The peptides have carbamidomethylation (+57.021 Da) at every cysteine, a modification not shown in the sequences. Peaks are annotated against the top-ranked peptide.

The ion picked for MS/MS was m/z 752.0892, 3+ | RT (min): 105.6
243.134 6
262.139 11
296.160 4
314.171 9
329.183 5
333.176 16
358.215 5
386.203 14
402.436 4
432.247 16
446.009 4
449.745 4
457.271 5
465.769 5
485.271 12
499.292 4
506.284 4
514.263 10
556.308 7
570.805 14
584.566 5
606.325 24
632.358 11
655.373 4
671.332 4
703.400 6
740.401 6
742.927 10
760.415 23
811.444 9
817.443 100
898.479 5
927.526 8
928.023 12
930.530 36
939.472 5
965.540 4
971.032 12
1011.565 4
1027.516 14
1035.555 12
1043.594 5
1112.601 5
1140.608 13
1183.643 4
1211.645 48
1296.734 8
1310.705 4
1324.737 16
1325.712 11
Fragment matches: y2 +DK (262.139) | y3 +A (333.176) | y4 +V (432.247) | y5 +K(lac) (632.358) | y6 +A (703.400) | y7 +G (760.415) | y8 +G (817.443) | y9 +L (930.530) | y9++ (465.769) | y10 +I (1043.594) | y17++ (927.526) | y18++ +S (971.032) | y19++ +E (1035.555) | b3 +ALE (314.171) | b9 (1027.516) | b9++ (514.263) | b10 +L (1140.608) | b10++ (570.805) | b11 +A (1211.645) | b11++ (606.325) | b12 +I (1324.737) | b3-H2O (296.160) | a10 (1112.601) | a11 (1183.643) | a12 (1296.734) | int LE (243.134) | int GAK(lac) (329.183) | int GGAK(lac) (386.203) | y17++ isotope (928.023)
Likeliest peptide: ALESPERPFLAILGGAK(lac)VADK (medium)

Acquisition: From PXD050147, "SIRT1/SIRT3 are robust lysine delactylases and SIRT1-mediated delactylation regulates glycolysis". The sample under study is from Homo sapiens. HepG2 cell lysates were digested in solution with trypsin. Peptides were enriched with pan anti-Kla or pan anti-Kac antibody beads in NETN buffer, eluted with 0.1% TFA, and analysed label-free on a Q Exactive HF. Conditions of this sample: strain: HepG2; material: cells; health: hepatoblastoma; genotype: SIRT1 knockout; extract: lysine lactylation peptide enrichment (pan anti-Kla). Proteolysis: trypsin. MS2 spectra: HCD, acquired on Q Exactive HF.